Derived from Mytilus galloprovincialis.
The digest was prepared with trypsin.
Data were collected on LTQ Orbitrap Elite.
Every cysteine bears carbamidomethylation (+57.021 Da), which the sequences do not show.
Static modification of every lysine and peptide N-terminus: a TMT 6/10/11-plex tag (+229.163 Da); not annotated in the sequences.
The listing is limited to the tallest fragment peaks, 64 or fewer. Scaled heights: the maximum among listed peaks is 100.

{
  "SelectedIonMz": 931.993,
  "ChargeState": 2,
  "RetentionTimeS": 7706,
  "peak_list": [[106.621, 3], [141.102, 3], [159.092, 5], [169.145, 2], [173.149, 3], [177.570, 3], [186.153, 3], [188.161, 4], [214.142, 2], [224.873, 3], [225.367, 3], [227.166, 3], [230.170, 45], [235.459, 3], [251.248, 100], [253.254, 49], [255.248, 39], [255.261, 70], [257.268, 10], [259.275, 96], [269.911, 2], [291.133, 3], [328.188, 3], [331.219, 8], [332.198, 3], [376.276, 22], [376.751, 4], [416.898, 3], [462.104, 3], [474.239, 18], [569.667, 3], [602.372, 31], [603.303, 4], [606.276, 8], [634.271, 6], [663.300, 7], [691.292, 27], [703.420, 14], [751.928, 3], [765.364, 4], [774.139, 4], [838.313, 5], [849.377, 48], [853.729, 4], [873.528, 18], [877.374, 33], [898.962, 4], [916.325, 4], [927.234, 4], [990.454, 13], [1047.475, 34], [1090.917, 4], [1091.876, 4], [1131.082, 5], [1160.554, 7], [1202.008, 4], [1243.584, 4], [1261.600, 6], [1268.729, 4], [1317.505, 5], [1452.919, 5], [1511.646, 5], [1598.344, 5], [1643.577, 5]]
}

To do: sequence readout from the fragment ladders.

The precursor m/z of 931.993 at charge 2+ translates to a neutral mass of 1861.971 Da.

Here is the y series, read from the C-terminus and starting from water plus a proton (19.018):
y1 376.276: +357.258 = K(+229.16)
y3 602.372: +226.096 = maybe E + P; order not shown
y4 703.420: +101.048 = T
y6 873.528: +170.108 = maybe A + V, or G + L/I; order not shown
Remainder from the last y ion to MH+: 989.45 = residues left unassigned

b ladder (N-terminus first), start = proton (1.007):
b2 474.239: +473.232 = maybe D + E, or M(+15.99) + P, after taking off the terminal +229.16; order not shown
b3 634.271: +160.032 = C(+57.02)
b4 691.292: +57.021 = G
b5 877.374: +186.082 = W
b6 990.454: +113.080 = L/I
b7 1047.475: +57.021 = G
b8 1160.554: +113.079 = L/I
b9 1261.600: +101.046 = T
(MH+ - H2O) less the final b ion: 583.37 = residues left unassigned

That gives <473.232>CGWLGLT<226.096>K; these steps do not settle the rest. Any L could be I.

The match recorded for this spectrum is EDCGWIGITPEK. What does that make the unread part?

473.232: (+229.16)-ED, 473.232 by calculation
226.096: PE, 226.095 by calculation
Whole peptide: calculated 1861.965 Da, measured 1861.971.

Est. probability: 99%
Marked peaks: 376.28 y1, 602.37 y3, 703.42 y4, 873.53 y6, 474.24 b2, 634.27 b3, 691.29 b4, 877.37 b5, 990.45 b6, 1047.48 b7, 1160.55 b8, 1261.60 b9, 331.22 a1, 606.28 a3, 663.30 a4, 849.38 a5, 159.09 imm W, 230.17 intact tag